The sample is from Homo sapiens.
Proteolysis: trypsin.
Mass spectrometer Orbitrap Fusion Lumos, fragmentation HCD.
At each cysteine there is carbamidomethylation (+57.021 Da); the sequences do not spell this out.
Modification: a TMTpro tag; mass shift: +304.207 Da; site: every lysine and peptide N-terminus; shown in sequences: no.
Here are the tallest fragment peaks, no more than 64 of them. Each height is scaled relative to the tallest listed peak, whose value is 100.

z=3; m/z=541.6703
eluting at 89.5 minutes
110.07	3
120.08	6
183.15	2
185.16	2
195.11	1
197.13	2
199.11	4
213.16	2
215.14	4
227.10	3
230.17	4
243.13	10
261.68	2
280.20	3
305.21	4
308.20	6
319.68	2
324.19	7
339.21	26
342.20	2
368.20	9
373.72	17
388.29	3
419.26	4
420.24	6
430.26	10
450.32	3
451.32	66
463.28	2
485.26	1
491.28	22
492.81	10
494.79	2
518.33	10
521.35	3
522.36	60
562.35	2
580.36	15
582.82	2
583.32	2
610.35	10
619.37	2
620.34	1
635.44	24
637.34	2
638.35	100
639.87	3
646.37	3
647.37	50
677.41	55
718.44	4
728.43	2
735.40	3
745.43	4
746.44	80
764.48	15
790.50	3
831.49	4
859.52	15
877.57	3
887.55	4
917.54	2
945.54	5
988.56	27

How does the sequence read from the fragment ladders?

A neutral mass of 1621.989 Da follows from the precursor at m/z 541.6703 with charge 3+.

Stepping through the y ions from the C-terminus, beginning from water plus a proton (19.018):
y1 451.32: +432.30 = K(+304.21)
y2 522.36: +71.04 = A
y3 635.44: +113.08 = L/I
y4 764.48: +129.04 = E
y5 877.57: +113.09 = L/I
From the last y ion to the whole peptide (MH+): 745.43 = residues left unassigned

b series, reading in from the N-terminus, initial value a proton (1.007):
b1 419.26: +418.25 = N with the terminal +304.21
b2 518.33: +99.07 = V
b3 647.37: +129.04 = E
b4 746.44: +99.07 = V
b5 859.52: +113.08 = L/I
b6 988.56: +129.04 = E
Mass difference, last b ion to MH+ minus H2O: 616.43 = residues left unassigned

The matching peptide is NVEVIELAK; 1621.990 Da is its calculated mass. Telling L from I takes more than these masses.

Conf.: firm
Explained peaks: y1 (451.32); y2 (522.36); y2^2+ (261.68); y3 (635.44); y4 (764.48); y5 (877.57); b1 (419.26); b2 (518.33); b3 (647.37); b4 (746.44); b5 (859.52); b6 (988.56); b4-H2O (728.43); a3 (619.37); a4 (718.44); int. VI-CO (185.16); int. VI (213.16); int. IE-CO (215.14); int. IE (243.13); int. EVI (342.20); whole tag (305.21)
Further peaks fit a co-eluting peptide: DAFPPLPEK (3+, m/z 541.32): b2 (491.28); y2 (580.36); b3 (638.35); y3 (677.41); b4 (735.40); y4 (790.50); y5 (887.55); b6 (945.54)